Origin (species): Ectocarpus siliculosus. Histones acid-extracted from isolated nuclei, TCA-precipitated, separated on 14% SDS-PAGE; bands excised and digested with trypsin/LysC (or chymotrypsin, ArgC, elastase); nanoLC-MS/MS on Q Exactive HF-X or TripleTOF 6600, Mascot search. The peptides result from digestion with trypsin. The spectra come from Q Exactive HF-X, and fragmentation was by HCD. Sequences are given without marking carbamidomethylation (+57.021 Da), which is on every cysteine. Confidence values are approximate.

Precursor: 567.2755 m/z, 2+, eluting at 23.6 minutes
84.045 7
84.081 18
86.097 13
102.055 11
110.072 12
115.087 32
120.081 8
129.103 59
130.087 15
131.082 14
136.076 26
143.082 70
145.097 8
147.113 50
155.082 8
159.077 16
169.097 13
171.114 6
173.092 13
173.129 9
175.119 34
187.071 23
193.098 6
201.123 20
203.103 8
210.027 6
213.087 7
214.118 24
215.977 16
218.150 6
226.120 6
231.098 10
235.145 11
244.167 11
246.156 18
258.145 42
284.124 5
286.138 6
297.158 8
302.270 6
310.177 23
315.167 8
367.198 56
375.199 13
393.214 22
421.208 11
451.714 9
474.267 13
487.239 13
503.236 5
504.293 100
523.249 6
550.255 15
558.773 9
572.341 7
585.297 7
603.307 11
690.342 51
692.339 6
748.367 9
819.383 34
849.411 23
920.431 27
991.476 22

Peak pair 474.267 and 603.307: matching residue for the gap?
Taking the difference yields 129.040, in agreement with glutamate (E), residue mass 129.043.

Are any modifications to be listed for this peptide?
Reportable modification: yes; deamidation on Q9.

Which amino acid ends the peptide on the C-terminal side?
Arginine, written R.

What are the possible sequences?
AAATESEVQ(deam)AR
Match probability: 99%

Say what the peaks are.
[(84.05, "imm E-H2O"), (102.06, "imm E"), (115.09, "a2"), (143.08, "b2"), (175.12, "y1"), (214.12, "b3"), (246.16, "y2"), (297.16, "b4-H2O"), (315.17, "b4"), (375.20, "y3"), (451.71, "y8-H2O^2"), (474.27, "y4"), (585.30, "y5-H2O"), (603.31, "y5"), (690.34, "y6"), (819.38, "y7"), (920.43, "y8"), (991.48, "y9")]